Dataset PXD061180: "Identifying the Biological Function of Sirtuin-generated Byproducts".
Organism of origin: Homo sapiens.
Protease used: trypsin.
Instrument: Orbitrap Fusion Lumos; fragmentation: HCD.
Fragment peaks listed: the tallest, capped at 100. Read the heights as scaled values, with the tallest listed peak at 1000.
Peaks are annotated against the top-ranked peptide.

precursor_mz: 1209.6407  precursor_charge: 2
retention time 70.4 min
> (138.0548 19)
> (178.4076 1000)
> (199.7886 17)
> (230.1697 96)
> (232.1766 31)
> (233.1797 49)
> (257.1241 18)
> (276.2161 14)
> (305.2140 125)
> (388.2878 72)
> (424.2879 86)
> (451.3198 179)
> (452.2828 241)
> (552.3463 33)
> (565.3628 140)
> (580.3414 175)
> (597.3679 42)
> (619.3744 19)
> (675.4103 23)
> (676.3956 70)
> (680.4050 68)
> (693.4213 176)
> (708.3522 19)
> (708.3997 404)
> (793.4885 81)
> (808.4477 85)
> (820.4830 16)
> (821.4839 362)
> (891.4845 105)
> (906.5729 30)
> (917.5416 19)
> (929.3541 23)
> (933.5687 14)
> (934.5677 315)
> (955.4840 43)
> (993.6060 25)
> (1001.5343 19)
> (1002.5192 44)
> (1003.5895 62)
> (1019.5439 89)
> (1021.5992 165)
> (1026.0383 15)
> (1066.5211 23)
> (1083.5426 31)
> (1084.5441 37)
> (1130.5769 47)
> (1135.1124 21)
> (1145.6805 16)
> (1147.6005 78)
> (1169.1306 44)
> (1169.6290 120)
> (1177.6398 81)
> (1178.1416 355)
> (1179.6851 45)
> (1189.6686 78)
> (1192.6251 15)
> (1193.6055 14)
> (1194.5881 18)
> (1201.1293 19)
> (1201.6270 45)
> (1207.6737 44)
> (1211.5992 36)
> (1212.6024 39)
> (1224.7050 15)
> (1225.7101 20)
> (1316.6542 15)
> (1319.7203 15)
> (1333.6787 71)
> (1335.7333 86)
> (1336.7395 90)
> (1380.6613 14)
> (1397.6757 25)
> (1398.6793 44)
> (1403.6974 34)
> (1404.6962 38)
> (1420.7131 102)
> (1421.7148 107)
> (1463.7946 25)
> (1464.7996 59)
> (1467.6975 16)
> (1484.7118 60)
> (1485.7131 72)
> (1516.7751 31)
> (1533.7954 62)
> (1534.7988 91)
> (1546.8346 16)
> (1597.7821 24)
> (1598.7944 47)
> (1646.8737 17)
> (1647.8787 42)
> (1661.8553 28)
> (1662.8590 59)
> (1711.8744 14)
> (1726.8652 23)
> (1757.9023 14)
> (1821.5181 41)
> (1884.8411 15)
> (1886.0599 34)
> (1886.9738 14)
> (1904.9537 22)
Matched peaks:
451.3198  y1
565.3628  y2
693.4213  y3
808.4477  y4
955.4840  y5
1083.5426  y6
1211.5992  y7
1397.6757  y8
1484.7118  y9
1597.7821  y10
452.2828  b1
580.3414  b2
708.3997  b3
821.4839  b4
934.5677  b5
1021.5992  b6
1207.6737  b7
1335.7333  b8
1463.7946  b9
675.4103  y3-H2O
676.3956  y3-NH3
891.4845  y5-CH4SO
1019.5439  y6-CH4SO
1066.5211  y6-NH3
1147.6005  y7-CH4SO
1333.6787  y8-CH4SO
1380.6613  y8-NH3
1420.7131  y9-CH4SO
1467.6975  y9-NH3
1533.7954  y10-CH4SO
1646.8737  y11-CH4SO
917.5416  b5-NH3
1003.5895  b6-H2O
1189.6686  b7-H2O
1546.8346  b10-CH4SO
1661.8553  b11-CH4SO
424.2879  a1
552.3463  a2
680.4050  a3
793.4885  a4
906.5729  a5
993.6060  a6
1179.6851  a7
1177.6398  p-CH4SO^2
1201.1293  p-NH3^2
257.1241  internal-QQ
305.2140  whole tag
1084.5441  y6+i
1201.6270  p-NH3^2+i
1212.6024  y7+i
1336.7395  b8+i
1421.7148  y9-CH4SO+i
1485.7131  y9+i
1534.7988  y10-CH4SO+i
Plausible peptides: {"(tmtpro)-FQQILSWQQM(ox)DQNK(tmtpro)": 0.99}
PTMs: a TMTpro tag on the N-terminus, oxidation on M10 and a TMTpro tag on K14; Monoisotopic mass: 2417.2659 Da; From protein: E3 ubiquitin-protein ligase LRSAM1 (LRSAM1, Q6UWE0); Protein positions: 428-441